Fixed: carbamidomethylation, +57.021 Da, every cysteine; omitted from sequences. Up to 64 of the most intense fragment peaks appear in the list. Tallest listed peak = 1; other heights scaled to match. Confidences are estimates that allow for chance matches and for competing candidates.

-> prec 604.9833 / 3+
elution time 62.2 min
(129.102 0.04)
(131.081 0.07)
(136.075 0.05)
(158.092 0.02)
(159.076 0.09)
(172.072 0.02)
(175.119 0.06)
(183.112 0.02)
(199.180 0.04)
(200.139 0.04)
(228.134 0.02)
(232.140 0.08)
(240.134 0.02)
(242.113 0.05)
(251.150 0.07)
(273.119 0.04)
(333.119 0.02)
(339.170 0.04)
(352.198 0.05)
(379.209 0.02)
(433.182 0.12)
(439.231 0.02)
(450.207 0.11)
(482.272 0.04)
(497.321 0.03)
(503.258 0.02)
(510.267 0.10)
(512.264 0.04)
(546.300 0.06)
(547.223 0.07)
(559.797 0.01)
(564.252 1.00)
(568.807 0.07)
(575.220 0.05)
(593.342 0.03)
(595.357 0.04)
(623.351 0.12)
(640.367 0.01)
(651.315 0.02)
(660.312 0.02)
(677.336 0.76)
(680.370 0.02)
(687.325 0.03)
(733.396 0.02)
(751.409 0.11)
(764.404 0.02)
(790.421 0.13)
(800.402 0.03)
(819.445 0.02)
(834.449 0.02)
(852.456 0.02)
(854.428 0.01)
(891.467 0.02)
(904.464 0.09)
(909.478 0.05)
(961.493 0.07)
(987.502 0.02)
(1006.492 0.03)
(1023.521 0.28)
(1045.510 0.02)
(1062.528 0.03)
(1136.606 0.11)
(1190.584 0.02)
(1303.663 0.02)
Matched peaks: y1 (175.119); y2 (232.140); y3 (450.207); y4 (564.252); y5 (677.336); y5²⁺ (339.170); y6 (790.421); y7 (904.464); y8 (961.493); y9 (1062.528); y10 (1190.584); y11 (1303.663); b2 (159.076); b5 (510.267); b6 (623.351); b7 (751.409); b8 (852.456); b9 (909.478); b10 (1023.521); b10²⁺ (512.264); b11 (1136.606); b11²⁺ (568.807); y1-NH3 (158.092); y3-NH3 (433.182); y4-NH3 (547.223); y5-NH3 (660.312); y9-NH3 (1045.510); b3-H2O (242.113); b7-H2O (733.396); b8-H2O (834.449); b9-H2O (891.467); b10-NH3 (1006.492); b10-H2O²⁺ (503.258); b11-H2O²⁺ (559.797); a2 (131.081); a5 (482.272); a6 (595.357); int(GN) (172.072); int(NL-CO) (200.139); int(NL) (228.134); int(LH) (251.150); int(TGN) (273.119); int(NW(+31.99)) (333.119); int(TLH) (352.198); int(HLQ) (379.209); int(STLH) (439.231)
Shortlist:
* ASTLHLQTGNLLNW(+31.99)GR 0.90
Mods: dioxidation on W14
Chemical formula: C78H125N25O25
Backbone bonds with an ion: 12 of 15
Protein: Glutamate--cysteine ligase regulatory subunit (Gclm, O09172)
Position in protein: 15-30
Species: Mus musculus
Order taken from the database: A1-S2, T3-H5

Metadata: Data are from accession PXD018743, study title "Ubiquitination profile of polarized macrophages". Sample from Mus musculus. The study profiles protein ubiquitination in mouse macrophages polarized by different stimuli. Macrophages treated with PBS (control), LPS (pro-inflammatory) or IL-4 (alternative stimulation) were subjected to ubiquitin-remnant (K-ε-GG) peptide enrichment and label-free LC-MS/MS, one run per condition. The sample: material: macrophages; treatment: interleukin-4; extract: K-ε-GG ubiquitin remnant peptide enrichment. The protein sample was treated with trypsin for digestion. How were the spectra acquired? On Q Exactive, using HCD.